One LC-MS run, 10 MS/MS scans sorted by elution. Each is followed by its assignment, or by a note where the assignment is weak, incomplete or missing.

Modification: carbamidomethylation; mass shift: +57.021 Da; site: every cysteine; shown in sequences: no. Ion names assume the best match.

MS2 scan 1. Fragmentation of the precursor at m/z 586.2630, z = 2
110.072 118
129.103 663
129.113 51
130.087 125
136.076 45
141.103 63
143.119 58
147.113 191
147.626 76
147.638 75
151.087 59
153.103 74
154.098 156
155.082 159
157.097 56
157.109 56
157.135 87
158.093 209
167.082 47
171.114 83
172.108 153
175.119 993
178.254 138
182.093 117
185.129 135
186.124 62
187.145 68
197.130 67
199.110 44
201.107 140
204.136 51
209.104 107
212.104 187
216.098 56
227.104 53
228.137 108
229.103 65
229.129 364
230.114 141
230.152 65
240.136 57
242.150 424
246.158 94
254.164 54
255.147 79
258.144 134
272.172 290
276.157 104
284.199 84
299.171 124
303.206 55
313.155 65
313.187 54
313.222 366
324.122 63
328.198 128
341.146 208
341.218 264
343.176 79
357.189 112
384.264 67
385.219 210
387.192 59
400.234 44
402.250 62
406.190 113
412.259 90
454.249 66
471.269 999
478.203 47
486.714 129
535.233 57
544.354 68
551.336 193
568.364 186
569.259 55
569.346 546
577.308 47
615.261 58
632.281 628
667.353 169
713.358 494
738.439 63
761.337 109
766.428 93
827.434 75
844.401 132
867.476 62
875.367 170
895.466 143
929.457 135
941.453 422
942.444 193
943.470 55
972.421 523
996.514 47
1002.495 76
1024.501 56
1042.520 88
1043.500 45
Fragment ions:
mz,ion
175.119,y1 +R
406.190,y3 +AC
535.233,y4 +E
632.281,y5 +P
875.367,y7 +NE
972.421,y8 +P
486.714,y8(2+)
157.109,y1-H2O
158.093,y1-NH3
615.261,y5-NH3
478.203,y8-NH3(2+)
182.093,b2-H2O
172.108,a2
341.146,internal PNE
129.113,imm R
Proposed peptide: QAPNEPEACR
Conf.: 0.99
Chemical formula: C46H74N16O18S | Theoretical neutral mass: 1170.5088 Da | Backbone bonds with an ion: 6 of 9 | Observed mass: 1170.511 Da | Stretches of unproven order: Q1-A2, N4-E5, A8-C9

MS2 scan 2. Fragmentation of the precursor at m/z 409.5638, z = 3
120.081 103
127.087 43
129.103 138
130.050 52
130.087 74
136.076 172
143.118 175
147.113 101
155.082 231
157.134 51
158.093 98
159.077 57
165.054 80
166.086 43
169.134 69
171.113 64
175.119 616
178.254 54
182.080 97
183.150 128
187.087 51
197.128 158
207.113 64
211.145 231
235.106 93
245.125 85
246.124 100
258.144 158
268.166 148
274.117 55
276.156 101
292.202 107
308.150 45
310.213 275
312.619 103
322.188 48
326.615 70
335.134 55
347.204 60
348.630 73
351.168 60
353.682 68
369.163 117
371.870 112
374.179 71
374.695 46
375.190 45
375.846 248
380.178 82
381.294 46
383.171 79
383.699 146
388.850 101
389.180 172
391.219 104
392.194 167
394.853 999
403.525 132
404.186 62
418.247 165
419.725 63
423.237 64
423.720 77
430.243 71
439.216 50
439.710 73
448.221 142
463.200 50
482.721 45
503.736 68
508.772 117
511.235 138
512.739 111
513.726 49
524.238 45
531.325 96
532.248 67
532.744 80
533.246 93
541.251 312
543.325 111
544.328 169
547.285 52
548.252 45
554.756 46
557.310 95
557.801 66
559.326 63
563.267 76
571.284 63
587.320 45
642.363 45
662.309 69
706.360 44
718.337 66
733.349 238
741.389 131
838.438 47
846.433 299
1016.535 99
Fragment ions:
mz,ion
147.113,y1 +K
276.156,y2 +E
547.285,y4 +RD
662.309,y5 +D
733.349,y6 +A
846.433,y7 +L
423.720,y7(2+)
1016.535,y9 +GI
508.772,y9(2+)
371.870,y10(3+) +P
211.145,b2 +LP
268.166,b3 +G
129.103,y1-H2O
130.087,y1-NH3
258.144,y2-H2O
187.087,y3-H2O(2+)
183.150,a2
Proposed peptide: LPGILADRDEK
Conf.: 0.99
Chemical formula: C53H91N15O18 | Theoretical neutral mass: 1225.6667 Da | Backbone bonds with an ion: 9 of 10 | Observed mass: 1225.670 Da | Stretches of unproven order: R8-D9

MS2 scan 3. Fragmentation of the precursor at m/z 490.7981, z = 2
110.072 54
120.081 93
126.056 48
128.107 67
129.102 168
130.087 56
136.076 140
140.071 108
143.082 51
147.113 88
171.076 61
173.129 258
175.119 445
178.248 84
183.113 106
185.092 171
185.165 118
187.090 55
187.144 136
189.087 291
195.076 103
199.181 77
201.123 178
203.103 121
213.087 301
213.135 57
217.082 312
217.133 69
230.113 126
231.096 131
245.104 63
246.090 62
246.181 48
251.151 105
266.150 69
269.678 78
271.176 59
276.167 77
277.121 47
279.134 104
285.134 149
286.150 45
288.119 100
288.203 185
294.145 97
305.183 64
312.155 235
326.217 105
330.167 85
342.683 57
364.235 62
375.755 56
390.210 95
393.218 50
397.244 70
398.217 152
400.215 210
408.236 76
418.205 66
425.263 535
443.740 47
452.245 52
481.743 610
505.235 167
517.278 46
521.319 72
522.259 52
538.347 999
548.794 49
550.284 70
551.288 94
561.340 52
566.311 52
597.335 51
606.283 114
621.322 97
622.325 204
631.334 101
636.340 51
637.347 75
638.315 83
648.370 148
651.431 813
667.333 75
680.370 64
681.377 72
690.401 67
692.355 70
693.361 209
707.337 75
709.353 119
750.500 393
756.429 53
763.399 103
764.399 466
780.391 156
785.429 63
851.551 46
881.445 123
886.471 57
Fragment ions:
mz,ion
175.119,y1 +R
288.203,y2 +L
425.263,y3 +H
538.347,y4 +L
269.678,y4(2+)
651.431,y5 +I
326.217,y5(2+)
750.500,y6 +V
375.755,y6(2+)
851.551,y7 +T
231.096,b2 +ET
330.167,b3 +V
271.176,y2-NH3
408.236,y3-NH3
521.319,y4-NH3
213.087,b2-H2O
312.155,b3-H2O
203.103,a2
364.235,internal ILH
110.072,imm H
Proposed peptide: ETVILHLR
Conf.: 0.99
Chemical formula: C44H77N13O12 | Theoretical neutral mass: 979.5815 Da | Backbone bonds with an ion: 7 of 7 | Observed mass: 979.582 Da | Stretches of unproven order: none
Probable co-eluting peptide: SEAAAMMIR, charge 2, m/z 490.24; its peaks: b2 217.082, b3 288.119, y4 550.284, y5 621.322, y6 692.355, y7 763.399

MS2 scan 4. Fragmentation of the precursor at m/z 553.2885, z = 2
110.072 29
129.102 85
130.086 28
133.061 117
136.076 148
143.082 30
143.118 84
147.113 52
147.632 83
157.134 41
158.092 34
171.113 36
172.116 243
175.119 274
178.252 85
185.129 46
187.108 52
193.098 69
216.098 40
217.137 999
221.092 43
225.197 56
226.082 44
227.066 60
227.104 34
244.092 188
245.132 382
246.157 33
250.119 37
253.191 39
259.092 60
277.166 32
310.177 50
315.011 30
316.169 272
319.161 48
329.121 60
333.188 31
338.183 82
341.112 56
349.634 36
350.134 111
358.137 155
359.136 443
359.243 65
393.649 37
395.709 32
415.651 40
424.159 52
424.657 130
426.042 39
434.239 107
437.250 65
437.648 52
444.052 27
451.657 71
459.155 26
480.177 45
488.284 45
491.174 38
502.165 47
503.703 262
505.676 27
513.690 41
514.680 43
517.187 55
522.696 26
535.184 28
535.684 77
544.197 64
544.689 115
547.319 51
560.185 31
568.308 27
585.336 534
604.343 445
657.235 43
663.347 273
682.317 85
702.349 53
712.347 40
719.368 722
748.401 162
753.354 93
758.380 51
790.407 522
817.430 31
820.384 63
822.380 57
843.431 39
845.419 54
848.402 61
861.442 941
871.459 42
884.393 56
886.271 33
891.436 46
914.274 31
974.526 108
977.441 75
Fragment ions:
mz,ion
175.119,y1 +R
333.188,y3 +TG
434.239,y4 +T
547.319,y5 +L
604.343,y6 +G
719.368,y7 +D
790.407,y8 +A
395.709,y8(2+)
861.442,y9 +A
974.526,y10 +L
245.132,b2 +ML
316.169,b3 +A
158.092,y1-NH3
843.431,y9-H2O
217.137,a2
143.082,internal AA
143.118,internal GL-CO
157.134,internal LA-CO
171.113,internal GL
185.129,internal LA
Proposed peptide: MLAADGLTTGR
Conf.: 0.99
Chemical formula: C45H80N14O16S | Theoretical neutral mass: 1104.5597 Da | Backbone bonds with an ion: 9 of 10 | Observed mass: 1104.562 Da | Stretches of unproven order: T9-G10
Probable co-eluting peptide: DQNYPELAR, charge 2, m/z 553.27; its peaks: b2 244.092, y2 246.157, b3 358.137, y3 359.243, y4 488.284, y5 585.336, y6 748.401

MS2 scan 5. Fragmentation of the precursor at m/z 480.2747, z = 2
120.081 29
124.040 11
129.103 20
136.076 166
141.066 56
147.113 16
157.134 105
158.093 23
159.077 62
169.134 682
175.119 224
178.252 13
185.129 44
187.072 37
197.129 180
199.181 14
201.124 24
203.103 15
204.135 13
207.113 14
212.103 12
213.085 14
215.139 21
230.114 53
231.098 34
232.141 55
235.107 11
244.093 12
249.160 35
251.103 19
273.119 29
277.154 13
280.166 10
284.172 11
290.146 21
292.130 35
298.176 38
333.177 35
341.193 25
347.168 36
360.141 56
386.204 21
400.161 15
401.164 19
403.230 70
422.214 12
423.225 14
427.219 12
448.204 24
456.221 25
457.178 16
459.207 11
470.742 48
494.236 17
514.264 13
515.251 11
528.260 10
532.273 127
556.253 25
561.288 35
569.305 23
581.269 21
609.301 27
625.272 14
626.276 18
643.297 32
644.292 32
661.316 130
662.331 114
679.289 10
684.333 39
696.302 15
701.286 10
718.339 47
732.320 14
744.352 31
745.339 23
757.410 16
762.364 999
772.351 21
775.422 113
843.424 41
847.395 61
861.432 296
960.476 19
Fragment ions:
mz,ion
147.113,y1 +K
333.177,y3 +GE
448.204,y4 +D
561.288,y5 +L
662.331,y6 +T
775.422,y7 +L
185.129,b2 +AL
129.103,y1-H2O
757.410,y7-H2O
157.134,a2
Proposed peptide: ALLTLDGEK
Conf.: 0.90
Chemical formula: C42H74N10O15 | Theoretical neutral mass: 958.5335 Da | Backbone bonds with an ion: 6 of 8 | Observed mass: 958.535 Da | Stretches of unproven order: A1-L2, G7-E8
Probable co-eluting peptide: DFHGVSPNSFDGR, charge 3, m/z 478.89; its peaks: y1 175.119, y2 232.141, y3 347.168, b3 400.161, y4 494.236, b5 556.253, y5 581.269

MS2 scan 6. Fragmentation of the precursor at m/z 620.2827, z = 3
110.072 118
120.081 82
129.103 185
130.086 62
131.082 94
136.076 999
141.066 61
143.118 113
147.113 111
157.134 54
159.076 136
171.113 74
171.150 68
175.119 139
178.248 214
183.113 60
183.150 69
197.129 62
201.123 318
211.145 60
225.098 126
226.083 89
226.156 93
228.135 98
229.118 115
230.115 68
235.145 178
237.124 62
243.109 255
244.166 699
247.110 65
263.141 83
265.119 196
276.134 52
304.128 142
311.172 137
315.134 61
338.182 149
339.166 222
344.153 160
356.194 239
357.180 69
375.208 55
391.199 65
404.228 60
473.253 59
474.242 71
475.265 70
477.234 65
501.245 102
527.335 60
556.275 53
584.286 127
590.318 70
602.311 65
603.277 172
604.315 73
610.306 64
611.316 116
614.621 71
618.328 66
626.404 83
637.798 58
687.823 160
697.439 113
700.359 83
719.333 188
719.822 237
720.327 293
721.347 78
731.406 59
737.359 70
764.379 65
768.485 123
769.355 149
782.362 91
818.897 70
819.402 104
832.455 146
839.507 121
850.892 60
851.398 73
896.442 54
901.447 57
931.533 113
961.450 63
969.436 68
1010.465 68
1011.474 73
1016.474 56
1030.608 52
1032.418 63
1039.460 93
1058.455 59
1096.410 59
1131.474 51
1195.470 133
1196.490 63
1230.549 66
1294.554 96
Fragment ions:
mz,ion
147.113,y1 +K
244.166,y2 +P
764.379,y6
901.447,y7 +H
1016.474,y8 +D
719.822,y11(2+) +M[Oxidation]QF
769.355,y12(2+) +V
850.892,y13(2+) +Y
159.076,b2 +GT
129.103,y1-H2O
130.086,y1-NH3
226.156,y2-H2O
584.286,y5-NH3
637.798,y10-NH3(2+)
687.823,y11-CH4SO(2+)
737.359,y12-CH4SO(2+)
141.066,b2-H2O
304.128,b3-H2O
131.082,a2
110.072,imm H
120.081,imm F
136.076,imm Y
720.327,y11(2+) isotope
851.398,y13(2+) isotope
Proposed peptide: GTYVM[Oxidation]QFDHYEEVPK
Conf.: 0.99
Chemical formula: C84H119N19O27S | Theoretical neutral mass: 1857.8244 Da | Backbone bonds with an ion: 8 of 14 | Observed mass: 1857.826 Da | Stretches of unproven order: G1-T2, M5-F7, Y10-V13
Probable co-eluting peptide: TGLEAAAVAPLAR, charge 2, m/z 620.36; its peaks: y1 175.119, y5 527.335, y6 626.404, y7 697.439, y9 839.507

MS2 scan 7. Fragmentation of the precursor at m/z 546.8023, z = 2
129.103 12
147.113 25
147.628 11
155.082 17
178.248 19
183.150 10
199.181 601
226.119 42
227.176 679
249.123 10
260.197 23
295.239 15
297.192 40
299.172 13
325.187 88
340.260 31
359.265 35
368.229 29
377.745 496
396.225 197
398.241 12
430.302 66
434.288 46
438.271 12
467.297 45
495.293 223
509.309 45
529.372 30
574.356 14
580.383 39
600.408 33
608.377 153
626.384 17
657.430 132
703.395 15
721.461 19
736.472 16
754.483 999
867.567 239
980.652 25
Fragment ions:
mz,ion
147.113,y1 +K
574.356,y5
703.395,y6 +E
129.103,y1-H2O
249.123,a2
Proposed peptide: EFLEILNSK
Conf.: 0.45
Other candidates: EFLELLNSK (0.45)
The sequence fits with Ile and with Leu.
Observed mass: 1091.590 Da
Probable co-eluting peptide: IIIPGAVAVLK, charge 2, m/z 547.37; its peaks: b2 227.176, y2 260.197, b3 340.260, y3 359.265, y4 430.302, y5 529.372, y6 600.408, y7 657.430, y8 754.483, y9 867.567, y10 980.652

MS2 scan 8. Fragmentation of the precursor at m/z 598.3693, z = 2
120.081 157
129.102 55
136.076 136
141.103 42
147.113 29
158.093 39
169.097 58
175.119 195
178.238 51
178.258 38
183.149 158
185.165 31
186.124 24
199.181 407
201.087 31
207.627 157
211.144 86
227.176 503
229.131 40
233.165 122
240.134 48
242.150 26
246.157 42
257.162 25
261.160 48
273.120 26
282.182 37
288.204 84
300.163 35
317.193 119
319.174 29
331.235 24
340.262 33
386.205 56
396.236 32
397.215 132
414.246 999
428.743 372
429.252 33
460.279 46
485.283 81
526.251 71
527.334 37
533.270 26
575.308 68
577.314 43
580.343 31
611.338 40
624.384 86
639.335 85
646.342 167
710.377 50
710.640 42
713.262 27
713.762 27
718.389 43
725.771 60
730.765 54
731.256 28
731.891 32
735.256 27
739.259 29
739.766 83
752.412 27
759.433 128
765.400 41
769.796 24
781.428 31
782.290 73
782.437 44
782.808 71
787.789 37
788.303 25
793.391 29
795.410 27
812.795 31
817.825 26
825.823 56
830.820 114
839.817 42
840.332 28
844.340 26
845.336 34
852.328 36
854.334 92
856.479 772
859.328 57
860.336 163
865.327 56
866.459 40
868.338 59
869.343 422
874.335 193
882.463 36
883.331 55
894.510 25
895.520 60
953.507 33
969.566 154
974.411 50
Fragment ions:
mz,ion
147.113,y1 +K
331.235,y3 +LA
460.279,y4 +E
575.308,y5 +D
646.342,y6 +A
759.433,y7 +L
856.479,y8 +P
428.743,y8(2+)
969.566,y9 +L
485.283,y9(2+)
227.176,b2 +LL
340.262,b3 +L
129.102,y1-H2O
199.181,a2
282.182,internal PLA
526.251,internal PLADE
639.335,internal PLADEL
Proposed peptide: LLLPLADELAK
Conf.: 0.99
Chemical formula: C56H98N12O16 | Theoretical neutral mass: 1194.7224 Da | Backbone bonds with an ion: 8 of 10 | Observed mass: 1194.724 Da | Stretches of unproven order: L9-A10

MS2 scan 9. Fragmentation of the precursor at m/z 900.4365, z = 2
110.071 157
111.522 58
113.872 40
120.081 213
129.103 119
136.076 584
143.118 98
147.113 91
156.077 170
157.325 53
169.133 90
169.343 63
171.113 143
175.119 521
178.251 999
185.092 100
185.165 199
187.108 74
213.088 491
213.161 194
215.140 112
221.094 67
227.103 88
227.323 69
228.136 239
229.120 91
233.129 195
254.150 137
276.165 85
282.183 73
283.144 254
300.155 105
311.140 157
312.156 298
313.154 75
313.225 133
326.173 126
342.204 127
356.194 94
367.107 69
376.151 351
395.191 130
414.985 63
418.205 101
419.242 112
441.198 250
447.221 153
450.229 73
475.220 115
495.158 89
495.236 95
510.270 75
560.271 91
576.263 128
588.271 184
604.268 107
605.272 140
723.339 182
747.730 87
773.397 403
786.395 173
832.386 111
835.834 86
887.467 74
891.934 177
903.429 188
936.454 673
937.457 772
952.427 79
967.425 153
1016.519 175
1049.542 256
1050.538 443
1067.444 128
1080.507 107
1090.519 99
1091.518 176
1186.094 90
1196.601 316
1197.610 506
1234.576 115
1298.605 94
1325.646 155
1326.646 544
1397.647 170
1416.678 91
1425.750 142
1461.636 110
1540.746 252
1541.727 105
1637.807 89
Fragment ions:
mz,ion
175.119,y1 +R
418.205,y4 +GAD
773.397,y8
936.454,y9 +Y
1049.542,y10 +I
1196.601,y11 +F
1325.646,y12 +E
376.151,b3 +YPD
475.220,b4 +V
604.268,b5 +E
233.129,a2
447.221,a4
576.263,a5
312.156,internal PDV
356.194,internal GANL
441.198,internal PDVE
588.271,internal PDVEF
120.081,imm F
136.076,imm Y
937.457,y9 isotope
Proposed peptide: YPDVEFIYGANLGADR
Conf.: 0.99
Chemical formula: C82H118N20O26 | Theoretical neutral mass: 1798.8526 Da | Backbone bonds with an ion: 8 of 15 | Observed mass: 1798.858 Da | Stretches of unproven order: Y1-D3, G9-L12, G13-D15

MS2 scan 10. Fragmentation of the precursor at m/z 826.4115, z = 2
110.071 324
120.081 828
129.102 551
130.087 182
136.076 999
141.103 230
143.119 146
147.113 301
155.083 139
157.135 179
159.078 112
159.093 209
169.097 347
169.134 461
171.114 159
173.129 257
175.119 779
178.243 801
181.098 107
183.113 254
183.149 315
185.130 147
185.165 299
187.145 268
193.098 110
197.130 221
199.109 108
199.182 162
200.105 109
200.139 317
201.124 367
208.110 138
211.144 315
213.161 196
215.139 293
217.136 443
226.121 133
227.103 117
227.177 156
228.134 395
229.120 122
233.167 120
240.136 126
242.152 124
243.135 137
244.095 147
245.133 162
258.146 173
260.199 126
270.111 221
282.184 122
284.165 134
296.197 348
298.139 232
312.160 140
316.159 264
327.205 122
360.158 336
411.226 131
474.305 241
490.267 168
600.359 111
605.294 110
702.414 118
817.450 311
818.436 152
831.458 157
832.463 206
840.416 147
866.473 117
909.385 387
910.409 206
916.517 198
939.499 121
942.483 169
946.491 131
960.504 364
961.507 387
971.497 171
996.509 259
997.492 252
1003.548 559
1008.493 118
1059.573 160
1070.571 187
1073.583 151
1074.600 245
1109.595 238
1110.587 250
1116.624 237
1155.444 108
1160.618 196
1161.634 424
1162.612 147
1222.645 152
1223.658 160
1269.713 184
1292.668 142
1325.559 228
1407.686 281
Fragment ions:
mz,ion
175.119,y1 +R
490.267,y4 +ESV
605.294,y5 +D
817.450,y7 +VI
916.517,y8 +V
1003.548,y9 +S
1116.624,y10 +I
120.081,imm F
Proposed peptide: FSDGEISVVIDESVR
Conf.: 0.90
Other candidates: LMDMSIEELDLSVR isolated at M+1 (0.05)
Different peptides fit this precursor.
Chemical formula: C71H114N18O27 | Theoretical neutral mass: 1650.8101 Da | Backbone bonds with an ion: 7 of 14 | Observed mass: 1650.808 Da | Stretches of unproven order: F1-E5, V9-I10, E12-V14

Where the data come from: The sample analysed here came from Moorella thermoacetica ATCC 39073. Cleavage enzyme: trypsin. Spectra were recorded on Orbitrap Fusion Lumos using HCD fragmentation.